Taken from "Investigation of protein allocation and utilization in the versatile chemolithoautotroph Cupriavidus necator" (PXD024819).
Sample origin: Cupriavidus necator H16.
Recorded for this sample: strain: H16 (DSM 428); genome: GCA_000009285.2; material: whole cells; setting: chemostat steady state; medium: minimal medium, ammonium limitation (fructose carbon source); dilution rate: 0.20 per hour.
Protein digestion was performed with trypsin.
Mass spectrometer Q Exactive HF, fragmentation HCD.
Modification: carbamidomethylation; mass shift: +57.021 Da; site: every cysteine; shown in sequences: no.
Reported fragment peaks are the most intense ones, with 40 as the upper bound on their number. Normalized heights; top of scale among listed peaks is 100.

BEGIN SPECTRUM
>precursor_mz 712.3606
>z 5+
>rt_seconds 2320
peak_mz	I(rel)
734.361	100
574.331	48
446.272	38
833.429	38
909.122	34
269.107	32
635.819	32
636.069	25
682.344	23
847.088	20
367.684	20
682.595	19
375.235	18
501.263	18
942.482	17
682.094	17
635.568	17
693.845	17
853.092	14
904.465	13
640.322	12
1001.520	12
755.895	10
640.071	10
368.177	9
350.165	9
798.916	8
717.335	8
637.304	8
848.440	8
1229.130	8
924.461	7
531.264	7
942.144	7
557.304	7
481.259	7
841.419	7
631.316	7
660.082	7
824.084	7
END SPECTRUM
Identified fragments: b2 269.107 | b3-18 350.165 | y6(2+) 367.684 | b3 368.177 | y3 375.235 | y4 446.272 | b4 481.259 | y9(2+) 501.263 | b10(2+) 531.264 | y5-17 557.304 | y5 574.331 | b12(2+) 637.304 | b13(2+) 693.845 | y6-17 717.335 | y6 734.361 | b15(2+) 798.916 | b23(3+) 824.084 | y7 833.429 | b16(2+) 848.440 | b24(3+) 853.092 | y8 904.465 | b26(3+) 909.122 | b9 924.461 | b27(3+) 942.144 | b27(3+) isotope 942.482 | y9 1001.520
Proposed peptides:
- HMVLAAAETHPDIPIVLHQDHGSSPAVCQASIR: secure
Modifications: only the fixed ones | Theoretical neutral mass: 3556.7667 Da | Share of listed intensity explained: 70% | Bonds covered: 17 of 32 | Taxon: Cupriavidus necator | Measured neutral mass: 3556.767 Da